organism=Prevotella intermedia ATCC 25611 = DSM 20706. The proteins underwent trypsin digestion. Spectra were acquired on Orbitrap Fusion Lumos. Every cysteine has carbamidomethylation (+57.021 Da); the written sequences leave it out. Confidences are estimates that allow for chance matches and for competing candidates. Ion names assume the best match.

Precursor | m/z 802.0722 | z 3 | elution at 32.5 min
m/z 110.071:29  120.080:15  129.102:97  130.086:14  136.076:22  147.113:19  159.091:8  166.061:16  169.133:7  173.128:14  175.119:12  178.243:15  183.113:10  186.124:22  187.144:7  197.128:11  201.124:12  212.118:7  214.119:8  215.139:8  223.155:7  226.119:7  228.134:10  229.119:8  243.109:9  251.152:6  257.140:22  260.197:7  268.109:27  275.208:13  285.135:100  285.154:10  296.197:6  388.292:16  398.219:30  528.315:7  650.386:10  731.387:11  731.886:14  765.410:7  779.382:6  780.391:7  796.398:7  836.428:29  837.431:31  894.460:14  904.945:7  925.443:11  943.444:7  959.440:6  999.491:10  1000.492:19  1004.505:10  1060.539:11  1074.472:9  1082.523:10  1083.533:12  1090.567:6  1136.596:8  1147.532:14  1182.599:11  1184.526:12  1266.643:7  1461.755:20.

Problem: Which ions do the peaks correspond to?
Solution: 147.113 y1; 275.208 y2; 388.292 y3; 650.386 y5; 765.410 y6; 894.460 y7; 1136.596 y9; 1461.755 y12; 731.387 y12(2+); 1060.539 y18(2+); 285.135 b2; 398.219 b3; 943.444 b8; 129.102 y1-H2O; 130.086 y1-NH3; 925.443 b8-H2O; 257.140 a2; 796.398 p-NH3(3+); 110.071 imm H; 120.080 imm F; 731.886 y12(2+) M+1

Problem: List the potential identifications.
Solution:
1. FHLTVESEPVENKEDFDIKK (99%)

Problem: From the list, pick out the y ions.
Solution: y1, y2, y3, y5, y6, y7, y9, y12 and y18.